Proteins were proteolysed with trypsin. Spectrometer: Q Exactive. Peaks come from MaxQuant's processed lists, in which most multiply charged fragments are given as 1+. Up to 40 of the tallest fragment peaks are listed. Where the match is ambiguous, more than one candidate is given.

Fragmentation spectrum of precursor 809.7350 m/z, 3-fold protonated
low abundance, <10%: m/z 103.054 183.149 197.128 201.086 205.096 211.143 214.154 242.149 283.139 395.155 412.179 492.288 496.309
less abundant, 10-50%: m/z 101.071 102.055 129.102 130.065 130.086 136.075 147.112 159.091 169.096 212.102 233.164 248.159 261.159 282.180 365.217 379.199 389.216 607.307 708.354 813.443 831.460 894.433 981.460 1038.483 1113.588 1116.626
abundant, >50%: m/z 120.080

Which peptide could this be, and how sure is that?
LPALTTFSPNAEFGSWTDIMTK
Probability: 99%

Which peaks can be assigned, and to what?
102.055 Imm-E; 120.080 Imm-F; 129.102 y1-H2O; 130.086 y1-NH3; 147.112 y1; 159.091 Imm-W; 169.096 PA internal; 183.149 a2; 201.086 AE internal; 205.096 FG internal; 211.143 b2; 212.102 PN internal; 248.159 y2; 282.180 b3; 283.139 PNA internal; 379.199 y3; 412.179 PNAE internal; 492.288 y4; 496.309 b5; 607.307 y5; 708.354 y6; 813.443 b8-H2O; 831.460 b8; 894.433 y7; 981.460 y8; 1038.483 y9; 1113.588 b11

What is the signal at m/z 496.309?
For m/z 496.309, the assignment is b5: the first 5 residues (LPALT), charge 1+.

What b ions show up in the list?
b2, b3, b5, b8 and b11.